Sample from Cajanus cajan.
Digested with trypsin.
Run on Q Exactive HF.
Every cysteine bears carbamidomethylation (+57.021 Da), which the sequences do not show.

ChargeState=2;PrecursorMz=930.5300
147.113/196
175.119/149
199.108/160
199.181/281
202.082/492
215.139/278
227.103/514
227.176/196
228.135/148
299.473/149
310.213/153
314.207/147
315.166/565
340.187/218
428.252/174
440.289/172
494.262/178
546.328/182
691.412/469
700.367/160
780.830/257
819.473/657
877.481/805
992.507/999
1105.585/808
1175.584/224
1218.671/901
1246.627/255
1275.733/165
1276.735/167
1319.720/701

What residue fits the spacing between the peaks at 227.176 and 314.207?
Taking the difference yields 87.031, in agreement with serine (S), residue mass 87.032.

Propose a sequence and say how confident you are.
LLSNLTLLDGEGNLFLK
Estimated confidence: secure, 99%
Lower-ranked matches: -

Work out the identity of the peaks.
m/z 992.51: y9
m/z 1218.67: y11
m/z 1105.59: y10
m/z 877.48: y8
m/z 1319.72: y12
m/z 315.17: int LSN
m/z 202.08: int SN
m/z 691.41: y6
m/z 199.18: a2
m/z 215.14: int LT
m/z 147.11: y1
m/z 227.18: b2
m/z 428.25: b4
m/z 228.14: int NL
m/z 314.21: b3